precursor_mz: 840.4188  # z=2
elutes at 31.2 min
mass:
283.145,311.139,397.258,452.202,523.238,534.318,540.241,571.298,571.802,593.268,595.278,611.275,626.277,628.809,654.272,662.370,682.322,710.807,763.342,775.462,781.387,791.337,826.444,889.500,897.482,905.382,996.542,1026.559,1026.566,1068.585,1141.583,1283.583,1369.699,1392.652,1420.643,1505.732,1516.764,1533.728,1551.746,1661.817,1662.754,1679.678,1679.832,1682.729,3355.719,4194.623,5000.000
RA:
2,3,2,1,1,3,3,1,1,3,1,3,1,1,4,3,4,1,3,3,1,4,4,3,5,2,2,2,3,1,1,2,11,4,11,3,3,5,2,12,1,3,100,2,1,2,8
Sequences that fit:
1. YFIDDHNLQHHLK, 99%
Modified residues: none
Precursor neutral mass: 1678.823 Da
Peak annotations: a2 283.145; b2 311.139; y3 397.258; y4 534.318; y9(2+) 571.298; y9(2+) 13C 571.802; y10(2+) 628.809; b5 654.272; y5 662.370; a6 763.342; y6 775.462; b6 791.337; y7 889.500; b7 905.382; y8 1026.559; y9 1141.583; b10 1283.583; y11 1369.699; a11 1392.652; b11 1420.643; a12 1505.732; y12 1516.764; b12 1533.728; p 1679.832

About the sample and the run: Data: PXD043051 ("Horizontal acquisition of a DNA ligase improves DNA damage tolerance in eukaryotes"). Sample: Adineta vaga. Sample details: material: whole animal soluble protein extract. Peptides were produced with trypsin as the protease. The mass spectrometer was timsTOF Pro.